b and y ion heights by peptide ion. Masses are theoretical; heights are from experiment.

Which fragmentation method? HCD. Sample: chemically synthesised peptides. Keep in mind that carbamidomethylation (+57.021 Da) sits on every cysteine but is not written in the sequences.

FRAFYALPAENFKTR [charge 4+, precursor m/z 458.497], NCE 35
(175.119 0.090) = y1
(276.167 0.110) = y2
(304.177 0.030) = b2
(321.507 0.220) = y8+++
(333.190 0.040) = y5++
(375.214 0.030) = b3
(378.695 0.010) = b6++
(397.711 0.070) = y6++
(404.262 0.100) = y3
(433.230 0.220) = y7++
(481.756 1.000) = y8++
(522.282 0.130) = b4
(538.298 0.040) = y9++
(551.330 0.090) = y4
(665.373 0.200) = y5
(685.346 0.230) = b5
(756.383 0.610) = b6
(778.406 0.010) = b13++
(794.416 0.280) = y6
(865.453 0.320) = y7
(869.467 0.040) = b7
(962.505 0.030) = y8

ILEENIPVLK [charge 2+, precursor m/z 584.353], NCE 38
(147.113 0.210) = y1
(227.175 0.170) = b2
(260.197 0.380) = y2
(356.218 0.020) = b3
(359.265 0.050) = y3
(456.318 1.000) = y4
(569.402 0.060) = y5
(599.304 0.030) = b5
(683.445 0.060) = y6
(812.488 0.110) = y7
(941.530 0.210) = y8
(1054.614 0.060) = y9

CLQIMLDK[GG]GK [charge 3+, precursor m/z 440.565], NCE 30
(147.113 0.050) = y1
(204.134 0.130) = y2
(274.122 0.180) = b2
(281.153 0.010) = y4++
(337.695 0.020) = y5++
(402.181 1.000) = b3
(446.272 0.350) = y3
(515.265 0.510) = b4
(561.299 0.670) = y4
(646.305 0.080) = b5
(674.383 0.640) = y5
(805.424 0.100) = y6

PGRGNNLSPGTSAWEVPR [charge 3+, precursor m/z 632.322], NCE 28
(155.081 0.060) = b2
(175.119 0.010) = y1
(272.172 0.160) = y2
(298.649 0.130) = b6++
(311.183 0.010) = b3
(343.685 0.040) = y5++
(355.191 0.250) = b7++
(371.240 0.140) = y3
(398.707 0.450) = b8++
(447.233 0.060) = b9++
(473.243 0.010) = y8++
(475.744 0.040) = b10++
(482.247 0.030) = b5
(500.283 0.230) = y4
(526.268 0.060) = b11++
(550.280 0.940) = y10++
(569.784 0.040) = b12++
(593.796 0.120) = y11++
(596.290 0.300) = b6
(605.302 0.070) = b13++
(686.362 0.450) = y5
(698.342 0.020) = b14++
(709.374 0.230) = b7
(757.399 0.240) = y6
(762.863 0.050) = b15++
(796.406 0.780) = b8
(812.397 0.020) = b16++
(844.431 0.280) = y7
(945.479 0.140) = y8
(950.480 0.030) = b10
(1002.500 0.240) = y9
(1051.528 0.020) = b11
(1099.553 1.000) = y10
(1138.560 0.010) = b12
(1186.585 0.160) = y11
(1209.597 0.050) = b13

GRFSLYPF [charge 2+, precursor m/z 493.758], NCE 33
(166.086 0.010) = y1
(214.130 0.020) = b2
(263.139 1.000) = y2
(426.202 0.020) = y3
(448.230 0.050) = b4
(561.314 0.320) = b5
(724.378 0.740) = b6

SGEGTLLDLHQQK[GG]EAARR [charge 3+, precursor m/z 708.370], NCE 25
(145.061 0.140) = b2
(175.119 0.040) = y1
(274.103 0.130) = b3
(331.125 0.050) = b4
(432.173 0.070) = b5
(486.770 0.020) = y7++
(545.257 0.060) = b6
(550.800 0.040) = y8++
(619.329 0.090) = y9++
(640.318 0.040) = b12++
(658.341 0.050) = b7
(675.871 0.280) = y10++
(733.385 0.600) = y11++
(789.927 1.000) = y12++
(846.469 0.780) = y13++
(896.992 0.360) = y14++
(925.503 0.980) = y15++
(990.024 0.150) = y16++
(1018.535 0.060) = y17++
(1023.511 0.030) = b10

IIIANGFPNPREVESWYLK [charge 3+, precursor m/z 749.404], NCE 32
(147.113 0.190) = y1
(227.175 0.850) = b2
(260.197 0.290) = y2
(340.259 0.110) = b3
(423.260 0.160) = y3
(609.340 0.050) = y4
(696.372 0.060) = y5
(759.391 0.490) = y12++
(825.414 0.040) = y6
(832.925 0.060) = y13++
(861.436 0.360) = y14++
(918.457 0.540) = y15++
(953.976 0.930) = y16++
(1010.518 1.000) = y17++
(1067.060 0.050) = y18++
(1306.679 0.090) = y10
(1517.775 0.140) = y12

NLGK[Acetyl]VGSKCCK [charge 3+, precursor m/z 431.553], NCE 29
(147.113 0.080) = y1
(228.134 0.540) = b2
(298.138 0.030) = y4++
(307.143 0.070) = y2
(341.654 0.030) = y5++
(370.165 0.240) = y6++
(419.699 0.190) = y7++
(467.174 0.180) = y3
(504.752 0.180) = y8++
(533.263 1.000) = y9++
(589.805 0.130) = y10++
(682.301 0.080) = y5
(739.323 0.550) = y6
(838.391 0.400) = y7

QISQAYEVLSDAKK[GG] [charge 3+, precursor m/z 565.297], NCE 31
(242.150 0.060) = b2
(261.156 0.120) = y1
(329.182 0.030) = b3
(331.677 0.030) = y5++
(388.219 0.050) = y6++
(389.251 0.160) = y2
(437.753 0.010) = y7++
(457.241 0.030) = b4
(460.288 0.280) = y3
(528.278 0.240) = b5
(575.315 0.250) = y4
(662.347 1.000) = y5
(691.341 0.120) = b6
(726.870 0.030) = y12++
(775.431 0.570) = y6
(820.384 0.320) = b7
(874.499 0.160) = y7
(919.452 0.130) = b8
(1003.542 0.070) = y8
(1166.605 0.020) = y9

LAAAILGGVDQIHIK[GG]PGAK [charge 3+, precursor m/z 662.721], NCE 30
(147.113 0.120) = y1
(185.128 0.310) = b2
(256.166 0.480) = b3
(327.203 0.410) = b4
(372.224 0.450) = y4
(440.287 0.210) = b5
(610.841 0.120) = y10++
(614.362 0.160) = y5
(660.375 0.050) = y11++
(688.886 0.200) = y12++
(717.397 1.000) = y13++
(727.446 0.110) = y6
(773.939 0.980) = y14++
(830.481 0.290) = y15++
(864.505 0.180) = y7
(865.999 0.100) = y16++
(901.518 0.160) = y17++
(937.036 0.040) = y18++
(977.589 0.070) = y8
(1220.675 0.070) = y10